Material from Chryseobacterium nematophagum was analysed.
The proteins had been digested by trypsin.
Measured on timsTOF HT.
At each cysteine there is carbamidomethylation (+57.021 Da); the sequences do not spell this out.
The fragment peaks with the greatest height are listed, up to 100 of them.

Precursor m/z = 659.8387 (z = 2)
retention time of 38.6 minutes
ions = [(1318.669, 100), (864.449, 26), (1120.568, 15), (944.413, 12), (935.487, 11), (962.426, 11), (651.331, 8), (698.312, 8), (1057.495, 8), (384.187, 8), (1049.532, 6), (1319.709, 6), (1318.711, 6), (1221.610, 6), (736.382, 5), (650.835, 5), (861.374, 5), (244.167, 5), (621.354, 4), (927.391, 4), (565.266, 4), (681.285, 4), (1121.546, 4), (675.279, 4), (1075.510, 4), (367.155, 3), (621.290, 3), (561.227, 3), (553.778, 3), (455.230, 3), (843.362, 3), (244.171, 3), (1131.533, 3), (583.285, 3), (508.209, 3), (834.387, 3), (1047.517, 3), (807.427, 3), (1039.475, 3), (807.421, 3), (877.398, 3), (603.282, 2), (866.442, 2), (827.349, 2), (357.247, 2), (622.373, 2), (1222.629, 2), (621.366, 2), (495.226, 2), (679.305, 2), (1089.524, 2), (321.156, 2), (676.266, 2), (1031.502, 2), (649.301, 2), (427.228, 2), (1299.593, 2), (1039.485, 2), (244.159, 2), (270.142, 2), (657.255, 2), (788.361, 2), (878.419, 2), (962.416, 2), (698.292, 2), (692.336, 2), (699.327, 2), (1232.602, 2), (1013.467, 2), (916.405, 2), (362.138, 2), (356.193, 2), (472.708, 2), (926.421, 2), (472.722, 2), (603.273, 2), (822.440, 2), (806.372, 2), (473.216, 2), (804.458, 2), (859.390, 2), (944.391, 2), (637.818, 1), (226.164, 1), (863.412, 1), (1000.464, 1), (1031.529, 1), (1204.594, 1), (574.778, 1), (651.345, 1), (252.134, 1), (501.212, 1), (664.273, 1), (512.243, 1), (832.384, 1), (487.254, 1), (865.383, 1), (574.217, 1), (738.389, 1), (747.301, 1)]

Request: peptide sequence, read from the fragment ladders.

Precursor: m/z 659.8387; charge: 2+; neutral mass: 1317.663 Da.

y series (read from the C-terminus; start 19.018, water plus a proton):
y2 244.167: +225.149 = tentatively K + P, order unknown
y3 357.247: +113.080 = L/I
y5 621.366: +264.119 = tentatively T + Y, order unknown
y6 736.382: +115.016 = D
y7 807.427: +71.045 = A
y8 864.449: +57.022 = G
y9 935.487: +71.038 = A
y10 1049.532: +114.045 = N
y11 1120.568: +71.036 = A
y12 1221.610: +101.042 = T
From the final y ion to the full peptide (MH+): 97.06 = P

b ions, from the N-terminus, starting at a proton (1.007):
b? 270.142: +269.135 = an unresolved gap
b? 384.187: +114.045 = N
b? 455.230: +71.043 = A
b? 512.243: +57.013 = G
b? 583.285: +71.042 = A
b? 698.312: +115.027 = D
b? 861.374: +163.062 = Y
b? 962.426: +101.052 = T
b? 1075.510: +113.084 = L/I
MH+ - H2O - last b ion: 225.15 = tentatively K + P, order unknown

That gives PTANAGADYTL<225.149>; these steps do not settle the rest. Mass does not tell L from I, so L stands for either.

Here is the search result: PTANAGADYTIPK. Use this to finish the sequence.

225.149: PK, 225.148 by calculation
Whole peptide: calculated 1317.656 Da, measured 1317.663.

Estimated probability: 0.99
Fragment matches: 244.167 (y2); 357.247 (y3); 621.366 (y5); 736.382 (y6); 807.427 (y7); 864.449 (y8); 935.487 (y9); 1049.532 (y10); 1120.568 (y11); 1221.610 (y12); 270.142 (b3); 384.187 (b4); 455.230 (b5); 512.243 (b6); 583.285 (b7); 698.312 (b8); 861.374 (b9); 962.426 (b10); 1075.510 (b11); 1031.529 (y10-H2O); 1204.594 (y12-NH3); 252.134 (b3-H2O); 367.155 (b4-NH3); 495.226 (b6-NH3); 565.266 (b7-H2O); 681.285 (b8-NH3); 843.362 (b9-H2O); 944.413 (b10-H2O); 1057.495 (b11-H2O); 356.193 (a4); 427.228 (a5); 1047.517 (a11); 650.835 (parent-H2O^2+); 651.331 (parent-NH3^2+); 1318.669 (parent)